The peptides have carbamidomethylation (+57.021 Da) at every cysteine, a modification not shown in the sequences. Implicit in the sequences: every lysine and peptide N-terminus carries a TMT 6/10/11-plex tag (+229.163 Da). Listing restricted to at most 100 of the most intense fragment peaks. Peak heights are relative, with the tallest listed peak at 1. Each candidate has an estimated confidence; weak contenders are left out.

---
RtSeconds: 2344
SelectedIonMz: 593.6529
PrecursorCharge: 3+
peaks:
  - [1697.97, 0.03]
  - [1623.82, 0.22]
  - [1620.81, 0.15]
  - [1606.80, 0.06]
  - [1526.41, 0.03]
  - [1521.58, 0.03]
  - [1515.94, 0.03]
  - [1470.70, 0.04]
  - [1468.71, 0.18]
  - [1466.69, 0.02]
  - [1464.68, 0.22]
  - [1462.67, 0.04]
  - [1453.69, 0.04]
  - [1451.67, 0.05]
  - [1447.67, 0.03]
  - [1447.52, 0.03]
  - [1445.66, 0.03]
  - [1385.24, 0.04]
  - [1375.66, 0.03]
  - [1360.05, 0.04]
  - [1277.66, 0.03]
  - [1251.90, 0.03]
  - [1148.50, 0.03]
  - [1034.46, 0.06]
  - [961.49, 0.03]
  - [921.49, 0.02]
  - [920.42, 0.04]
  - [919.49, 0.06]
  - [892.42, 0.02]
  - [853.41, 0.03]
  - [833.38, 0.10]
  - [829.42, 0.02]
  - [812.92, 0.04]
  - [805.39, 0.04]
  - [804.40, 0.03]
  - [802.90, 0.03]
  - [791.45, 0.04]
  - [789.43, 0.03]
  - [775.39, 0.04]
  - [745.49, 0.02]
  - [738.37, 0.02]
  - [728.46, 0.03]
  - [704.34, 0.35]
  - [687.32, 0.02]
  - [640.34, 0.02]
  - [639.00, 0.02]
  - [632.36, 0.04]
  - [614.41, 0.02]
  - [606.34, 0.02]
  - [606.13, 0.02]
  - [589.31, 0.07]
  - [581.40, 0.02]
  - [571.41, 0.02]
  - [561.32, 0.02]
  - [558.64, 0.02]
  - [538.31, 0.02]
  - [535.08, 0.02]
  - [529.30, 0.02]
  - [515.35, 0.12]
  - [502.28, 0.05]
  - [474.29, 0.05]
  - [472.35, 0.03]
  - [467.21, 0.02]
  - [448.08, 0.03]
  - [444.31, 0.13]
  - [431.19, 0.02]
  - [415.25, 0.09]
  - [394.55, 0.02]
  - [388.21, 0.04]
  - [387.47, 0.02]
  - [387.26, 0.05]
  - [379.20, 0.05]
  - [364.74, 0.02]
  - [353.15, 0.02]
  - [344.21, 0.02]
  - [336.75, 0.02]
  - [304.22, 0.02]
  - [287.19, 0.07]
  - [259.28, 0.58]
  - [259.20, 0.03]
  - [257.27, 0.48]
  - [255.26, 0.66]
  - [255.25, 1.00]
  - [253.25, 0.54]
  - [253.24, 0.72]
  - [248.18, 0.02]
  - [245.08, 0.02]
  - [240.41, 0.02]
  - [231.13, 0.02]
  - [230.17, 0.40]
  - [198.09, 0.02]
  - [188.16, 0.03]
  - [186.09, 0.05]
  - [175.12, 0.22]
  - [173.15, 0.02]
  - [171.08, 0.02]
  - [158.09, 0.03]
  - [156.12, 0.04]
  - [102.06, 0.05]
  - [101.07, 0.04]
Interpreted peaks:
175.12 → y1 +R
745.49 → y4 +NVK
538.31 → y7++ +ESN
1277.66 → y9 +SD
287.19 → b1 +G
415.25 → b2 +Q
502.28 → b3 +S
589.31 → b4 +S
704.34 → b5 +D
833.38 → b6 +E
920.42 → b7 +S
1034.46 → b8 +N
1148.50 → b9 +N
158.09 → y1-NH3
515.35 → y2-NH3
614.41 → y3-NH3
728.46 → y4-NH3
364.74 → y4-NH3++
529.30 → y7-H2O++
738.37 → y11-NH3++
687.32 → b5-NH3
259.20 → a1
387.26 → a2
474.29 → a3
561.32 → a4
805.39 → a6
892.42 → a7
101.07 → immonium Q
102.06 → immonium E
230.17 → tag ion
Candidate sequences:
1) GQSSDESNNVKR (confidence 0.99)
Mods: only the fixed ones | Elemental formula: C66[13C]8H125N21[15N]2O27 | Monoisotopic mass: 1777.9324 Da | Cleavages seen: 10 of 11 | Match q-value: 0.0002 | From protein: Translation initiation factor 3 N-terminal domain-containing protein (MGAL_10B092018, A0A8B6BY15) | Observed mass: 1777.937 Da | Order not shown by the fragments: V10-K11

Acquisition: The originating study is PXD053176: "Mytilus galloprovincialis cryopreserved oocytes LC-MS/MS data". Organism(s): Mytilus galloprovincialis. The sample: material: oocytes; multiplexed conditions: seawater control, DMSO 1.5 M, ethylene glycol 1.5 M, each cryoprotectant with flash freezing or monitored slow freezing; fraction: 3. Protein digestion was performed with trypsin. What were the spectra measured on? LTQ Orbitrap Elite.